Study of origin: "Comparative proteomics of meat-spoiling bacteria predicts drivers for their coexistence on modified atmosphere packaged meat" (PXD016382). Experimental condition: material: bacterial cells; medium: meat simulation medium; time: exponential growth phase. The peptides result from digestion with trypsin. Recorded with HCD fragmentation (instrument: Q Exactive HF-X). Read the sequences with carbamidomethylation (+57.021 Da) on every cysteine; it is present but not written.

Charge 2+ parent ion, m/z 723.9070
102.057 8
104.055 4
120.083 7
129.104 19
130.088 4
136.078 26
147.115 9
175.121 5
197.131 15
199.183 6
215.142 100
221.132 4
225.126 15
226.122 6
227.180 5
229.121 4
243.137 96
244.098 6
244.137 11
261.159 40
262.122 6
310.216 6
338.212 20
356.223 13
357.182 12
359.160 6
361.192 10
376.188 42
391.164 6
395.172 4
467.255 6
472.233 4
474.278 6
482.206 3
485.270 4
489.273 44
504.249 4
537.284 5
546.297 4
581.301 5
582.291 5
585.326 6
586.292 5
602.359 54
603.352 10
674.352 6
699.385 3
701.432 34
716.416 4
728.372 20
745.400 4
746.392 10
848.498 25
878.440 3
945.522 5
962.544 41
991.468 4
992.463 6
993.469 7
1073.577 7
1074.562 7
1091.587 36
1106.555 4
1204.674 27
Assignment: ELLENFVLLDNK
Estimated confidence: secure
Elemental formula: C66H107N15O21; Intensity explained: 82%; Backbone bonds with an ion: 10 of 11; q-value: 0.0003; Organism: Carnobacterium divergens; Observed mass: 1445.799 Da; Stretches of unproven order: E1-L2
Assignments: 215.14 a2, 243.14 b2, 602.36 y5, 489.27 y4, 376.19 y3, 962.54 y8, 261.16 y2, 1091.59 y9, 701.43 y6, 1204.67 y10, 848.50 y7, 338.21 b3-H2O, 728.37 b6-H2O, 129.10 y1-H2O, 225.13 b2-H2O, 356.22 b3, 357.18 internal LEN, 361.19 internal NFV, 147.12 y1, 102.06 a1, 1074.56 y9-NH3, 120.08 imm(F), 1073.58 y9-H2O, 244.10 internal EN, 359.16 y3-NH3, 467.26 b4-H2O, 199.18 internal LL-CO, 474.28 internal NFVL, 262.12 internal NF, 391.16 internal ENF, 582.29 b5-NH3, 581.30 b5-H2O, 227.18 internal LL, 945.52 y8-NH3, 485.27 b4, 504.25 internal LENF, 130.09 y1-NH3, 546.30 y9(2+), 229.12 internal LD